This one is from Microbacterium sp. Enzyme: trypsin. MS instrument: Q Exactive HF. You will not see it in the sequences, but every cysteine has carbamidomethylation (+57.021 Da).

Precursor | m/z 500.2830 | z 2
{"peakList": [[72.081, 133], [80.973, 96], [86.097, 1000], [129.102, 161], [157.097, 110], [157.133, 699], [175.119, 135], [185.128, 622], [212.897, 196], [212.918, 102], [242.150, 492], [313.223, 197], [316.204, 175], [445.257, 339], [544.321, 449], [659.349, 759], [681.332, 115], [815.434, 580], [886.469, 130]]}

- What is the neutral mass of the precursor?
  Taking the proton mass 1.00728 off the m/z and then multiplying by 2 gives 998.551 Da.

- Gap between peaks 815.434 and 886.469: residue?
  The gap equals 71.035 and corresponds to alanine (A), which has a residue mass of 71.037.

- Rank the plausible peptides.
  - LAGVDVAAQR - high

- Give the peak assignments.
  175.119 → y1
445.257 → y4
544.321 → y5
659.349 → y6
815.434 → y8
886.469 → y9
185.128 → b2
242.150 → b3
157.133 → a2
129.102 → GV-CO internal
157.097 → GV internal
72.081 → imm V
86.097 → imm L/I

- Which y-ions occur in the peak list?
  y1, y4, y5, y6, y8 and y9.

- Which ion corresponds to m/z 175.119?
  The ion y1 gives the peak at m/z 175.119; it corresponds to the last residue (R), charge 1+.

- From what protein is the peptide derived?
  Phenylalanine--tRNA ligase beta subunit (pheT, A0AAJ5VDG8, Microbacterium maritypicum), residues 820 to 829.